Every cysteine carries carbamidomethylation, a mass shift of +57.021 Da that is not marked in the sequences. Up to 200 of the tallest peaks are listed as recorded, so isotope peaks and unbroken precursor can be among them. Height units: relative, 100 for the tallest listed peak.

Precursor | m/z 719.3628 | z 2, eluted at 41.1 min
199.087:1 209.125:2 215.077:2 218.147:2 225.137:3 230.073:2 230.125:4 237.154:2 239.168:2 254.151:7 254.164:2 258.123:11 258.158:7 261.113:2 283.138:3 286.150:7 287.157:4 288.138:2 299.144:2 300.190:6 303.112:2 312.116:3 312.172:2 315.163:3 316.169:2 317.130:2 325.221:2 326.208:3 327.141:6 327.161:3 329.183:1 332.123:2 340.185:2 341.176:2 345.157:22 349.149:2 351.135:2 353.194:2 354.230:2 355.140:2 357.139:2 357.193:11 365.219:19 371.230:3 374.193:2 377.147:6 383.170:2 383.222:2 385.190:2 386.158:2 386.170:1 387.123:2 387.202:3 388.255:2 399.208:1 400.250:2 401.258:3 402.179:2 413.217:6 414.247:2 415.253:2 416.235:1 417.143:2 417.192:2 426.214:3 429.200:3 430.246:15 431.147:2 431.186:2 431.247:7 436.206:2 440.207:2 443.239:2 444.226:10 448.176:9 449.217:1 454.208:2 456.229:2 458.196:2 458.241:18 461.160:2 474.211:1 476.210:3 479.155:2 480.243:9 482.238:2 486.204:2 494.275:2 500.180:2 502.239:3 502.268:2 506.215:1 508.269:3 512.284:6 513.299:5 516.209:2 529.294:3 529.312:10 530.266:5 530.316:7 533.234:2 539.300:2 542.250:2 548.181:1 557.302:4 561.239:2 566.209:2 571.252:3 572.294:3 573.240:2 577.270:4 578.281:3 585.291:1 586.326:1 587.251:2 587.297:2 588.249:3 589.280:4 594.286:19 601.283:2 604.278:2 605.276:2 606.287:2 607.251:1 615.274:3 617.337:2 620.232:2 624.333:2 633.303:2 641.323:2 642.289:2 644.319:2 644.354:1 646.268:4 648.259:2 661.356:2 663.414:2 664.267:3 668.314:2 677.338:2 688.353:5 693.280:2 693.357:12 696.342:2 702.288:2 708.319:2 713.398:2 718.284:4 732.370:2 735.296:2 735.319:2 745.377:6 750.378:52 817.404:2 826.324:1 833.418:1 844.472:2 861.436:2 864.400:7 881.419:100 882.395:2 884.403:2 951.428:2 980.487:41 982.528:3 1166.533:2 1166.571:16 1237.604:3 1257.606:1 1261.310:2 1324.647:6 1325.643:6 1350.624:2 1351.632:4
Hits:
- LSAWVMGVNDFAK, 99%
Molecular formula: C66H100N16O18S | Theoretical neutral mass: 1436.7122 Da | Error: -0.8 ppm | Explained intensity: 57% | Backbone bonds with an ion: 11 of 12 | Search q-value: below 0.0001 | From protein: Citrate lyase beta chain/citryl-CoA lyase subunit (CCNA_03774, A0A0H3CCF9) | Neutral mass: 1436.711 Da
Ions assigned: 881.419 y8, 750.378 y7, 980.487 y9, 345.157 int SAW, 594.286 y5, 365.219 y3, 458.241 b4, 1166.571 y10, 430.246 a4, 693.357 y6, 357.193 int AWV, 258.123 int AW, 444.226 int SAWV, 529.312 a5, 480.243 y4, 864.400 y8-NH3, 530.316 a5+i, 431.247 a4+i, 254.151 b3-H2O, 1325.643 y12+i, 377.147 int NDF, 1324.647 y12, 745.377 b7, 688.353 b6, 577.270 y5-NH3, 557.302 b5, 1237.604 y11, 288.138 int VMG, 218.147 y2, 482.238 y9-NH3^2, 539.300 b5-H2O, 732.370 y7-H2O, 402.179 int MGVN, 386.170 int GVND

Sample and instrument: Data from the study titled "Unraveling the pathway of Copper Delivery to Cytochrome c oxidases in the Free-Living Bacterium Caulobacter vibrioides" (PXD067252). Taxon: Caulobacter vibrioides NA1000. Sample conditions: strain: NA1000; material: whole cells. Digestion: trypsin. Source instrument: timsTOF Pro.